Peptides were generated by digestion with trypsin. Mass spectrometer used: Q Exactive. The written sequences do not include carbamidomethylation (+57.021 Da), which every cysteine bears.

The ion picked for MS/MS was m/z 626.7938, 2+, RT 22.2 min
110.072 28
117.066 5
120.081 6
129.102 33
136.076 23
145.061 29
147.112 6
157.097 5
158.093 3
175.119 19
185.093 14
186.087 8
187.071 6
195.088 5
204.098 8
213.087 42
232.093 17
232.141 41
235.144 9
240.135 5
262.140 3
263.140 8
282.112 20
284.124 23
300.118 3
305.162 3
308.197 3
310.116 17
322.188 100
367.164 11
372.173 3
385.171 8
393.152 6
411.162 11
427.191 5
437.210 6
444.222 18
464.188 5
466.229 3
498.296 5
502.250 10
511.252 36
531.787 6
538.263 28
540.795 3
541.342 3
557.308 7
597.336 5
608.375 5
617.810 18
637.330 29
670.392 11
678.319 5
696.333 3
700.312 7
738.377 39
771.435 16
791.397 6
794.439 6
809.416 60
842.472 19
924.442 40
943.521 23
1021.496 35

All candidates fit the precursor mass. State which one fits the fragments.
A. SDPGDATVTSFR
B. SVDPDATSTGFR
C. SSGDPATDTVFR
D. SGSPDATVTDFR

Best fit: D
Count of matched b and y ions: 3 for A, 2 for B, 8 for C and 12 for D.

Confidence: confident
Ion assignments: y2 322.188; y7 809.416; PD internal 213.087; y8 924.442; y6 738.377; y9 2+ 511.252; y9 1021.496; b2 145.061; y5 637.330; y4 538.263; PDA internal 284.124; y1 175.119; b3 232.093; SP internal 185.093; y9-H2O 2+ 502.250; PDAT internal 385.171; a3 204.098; y7-H2O 791.397; DA internal 187.071; y3 437.210; imm F 120.081; a2 117.066; SP-CO internal 157.097; SPD internal 300.118; y1-NH3 158.093; y2-NH3 305.162